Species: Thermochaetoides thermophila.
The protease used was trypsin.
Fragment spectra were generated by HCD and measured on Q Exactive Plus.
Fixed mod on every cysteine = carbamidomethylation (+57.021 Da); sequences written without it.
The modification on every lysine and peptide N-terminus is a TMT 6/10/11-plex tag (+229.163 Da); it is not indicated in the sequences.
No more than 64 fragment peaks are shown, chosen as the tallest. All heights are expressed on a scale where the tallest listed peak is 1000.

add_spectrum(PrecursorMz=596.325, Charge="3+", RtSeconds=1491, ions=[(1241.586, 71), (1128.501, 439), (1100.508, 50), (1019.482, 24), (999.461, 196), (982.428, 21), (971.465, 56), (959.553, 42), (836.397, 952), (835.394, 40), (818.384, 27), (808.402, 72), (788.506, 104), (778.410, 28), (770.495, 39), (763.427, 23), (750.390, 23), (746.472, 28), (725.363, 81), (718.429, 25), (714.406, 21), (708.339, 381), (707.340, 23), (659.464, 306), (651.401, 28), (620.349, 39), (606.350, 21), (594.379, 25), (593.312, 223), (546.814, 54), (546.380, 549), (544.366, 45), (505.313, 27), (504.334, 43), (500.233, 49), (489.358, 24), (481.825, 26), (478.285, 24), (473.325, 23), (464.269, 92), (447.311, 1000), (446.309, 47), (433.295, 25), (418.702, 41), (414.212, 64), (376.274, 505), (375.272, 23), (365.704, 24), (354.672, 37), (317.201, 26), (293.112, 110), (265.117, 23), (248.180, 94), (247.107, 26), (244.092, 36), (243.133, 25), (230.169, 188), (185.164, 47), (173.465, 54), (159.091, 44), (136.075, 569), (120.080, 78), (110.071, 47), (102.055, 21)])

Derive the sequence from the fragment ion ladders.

A neutral mass of 1785.953 Da follows from the precursor at m/z 596.325 with charge 3+.

Starting from water plus a proton (19.018), the y series reads from the C-terminus:
y1 376.274: +357.256 = K(+229.16)
y2 447.311: +71.037 = A
y3 546.380: +99.069 = V
y4 659.464: +113.084 = L/I
y5 788.506: +129.042 = E
Mass difference, last y ion to MH+: 998.45 = an unassigned stretch

b series, reading in from the N-terminus, initial value a proton (1.007):
b1 317.201: +316.194 = S with the terminal +229.16
b2 464.269: +147.068 = F
b3 593.312: +129.043 = E
b4 708.339: +115.027 = D
b5 836.397: +128.058 = Q
b6 999.461: +163.064 = Y
b7 1128.501: +129.040 = E
b8 1241.586: +113.085 = L/I
Step from the last b ion to MH+ less water: 527.36 = an unassigned stretch

Match = SFEDQYELVAK, mass (calc.) = 1785.955 Da. Caveat: nothing in these steps tells L from I.

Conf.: 99%
Fragment annotation: 447.311 is y2; 836.397 is b5; 136.075 is imm. Y; 546.380 is y3; 376.274 is y1; 1128.501 is b7; 708.339 is b4; 659.464 is y4; 593.312 is b3; 999.461 is b6; 230.169 is tag ion; 293.112 is internal-YE; 788.506 is y5; 464.269 is b2; 120.080 is imm. F; 808.402 is a5; 1241.586 is b8; 971.465 is a6; 1100.508 is a7; 770.495 is y5-H2O; 244.092 is internal-DQ; 818.384 is b5-H2O; 317.201 is b1; 243.133 is internal-EL; 265.117 is internal-YE-CO; 102.055 is imm. E; 982.428 is b6-NH3